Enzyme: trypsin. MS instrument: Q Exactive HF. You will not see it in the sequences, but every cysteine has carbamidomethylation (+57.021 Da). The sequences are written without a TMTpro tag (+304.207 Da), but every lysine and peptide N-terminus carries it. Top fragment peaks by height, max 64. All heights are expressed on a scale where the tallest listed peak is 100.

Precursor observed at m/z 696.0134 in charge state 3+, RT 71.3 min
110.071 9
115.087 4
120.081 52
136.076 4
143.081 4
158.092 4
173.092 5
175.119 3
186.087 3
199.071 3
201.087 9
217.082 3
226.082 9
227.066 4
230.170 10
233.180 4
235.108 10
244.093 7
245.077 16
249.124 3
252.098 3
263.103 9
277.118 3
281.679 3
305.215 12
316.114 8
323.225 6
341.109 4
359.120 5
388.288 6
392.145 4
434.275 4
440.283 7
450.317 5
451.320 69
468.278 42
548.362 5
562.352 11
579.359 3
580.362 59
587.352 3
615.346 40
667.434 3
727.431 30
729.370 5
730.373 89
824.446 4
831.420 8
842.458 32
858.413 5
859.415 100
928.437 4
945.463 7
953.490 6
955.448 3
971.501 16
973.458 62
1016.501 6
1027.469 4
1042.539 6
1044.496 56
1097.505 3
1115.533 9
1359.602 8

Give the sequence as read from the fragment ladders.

Since the precursor at m/z 696.0134 has charge 3+, its neutral mass is 2085.018 Da.

y ions read from the C-terminal end; the starting point is water plus a proton (19.018):
y1 451.320: +432.302 = K(+304.21)
y2 580.362: +129.042 = E
y3 727.431: +147.069 = F
y4 842.458: +115.027 = D
y5 971.501: +129.043 = E
y6 1042.539: +71.038 = A
Gap from the last y ion to MH+: 1043.49 = a stretch that the mass alone does not identify

Take a proton (1.007) as the start and read the b series from the N-terminus:
b1 468.278: +467.271 = Y with the terminal +304.21
b2 615.346: +147.068 = F
b3 730.373: +115.027 = D
b4 859.415: +129.042 = E
b5 973.458: +114.043 = N
b6 1044.496: +71.038 = A
b7 1115.533: +71.037 = A
b9 1359.602: +244.069 = a gap consistent with D + E, or M(+15.99) + P
How far from the last b ion to MH+ minus water? 708.41 = a stretch that the mass alone does not identify

The peptide that matches is YFDENAAEDFEK, with a calculated mass of 2085.019 Da.

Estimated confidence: 0.99
What each peak is: int(AA-CO) at 115.087, imm F at 120.081, imm Y at 136.076, int(AA) at 143.081, int(NA-CO) at 158.092, int(AE-CO) at 173.092, int(NA) at 186.087, int(AE) at 201.087, int(DE-CO) at 217.082, int(EN-H2O) at 226.082, int(DE-H2O) at 227.066, int(FD-CO) at 235.108, int(EN) at 244.093, int(DE) at 245.077, int(FE-CO) at 249.124, int(FD) at 263.103, int(FE) at 277.118, y2-H2O++ at 281.679, whole tag at 305.215, int(AED) at 316.114, int(DEN-H2O) at 341.109, int(DEN) at 359.120, int(FDE) at 392.145, a1 at 440.283, y1 at 451.320, b1 at 468.278, y2-H2O at 562.352, y2 at 580.362, a2 at 587.352, b2 at 615.346, y3 at 727.431, b3 at 730.373, y4-H2O at 824.446, a4 at 831.420, y4 at 842.458, b4 at 859.415, a5 at 945.463, y5-H2O at 953.490, b5-H2O at 955.448, y5 at 971.501, b5 at 973.458, a6 at 1016.501, b6-NH3 at 1027.469, y6 at 1042.539, b6 at 1044.496, b7 at 1115.533, b9 at 1359.602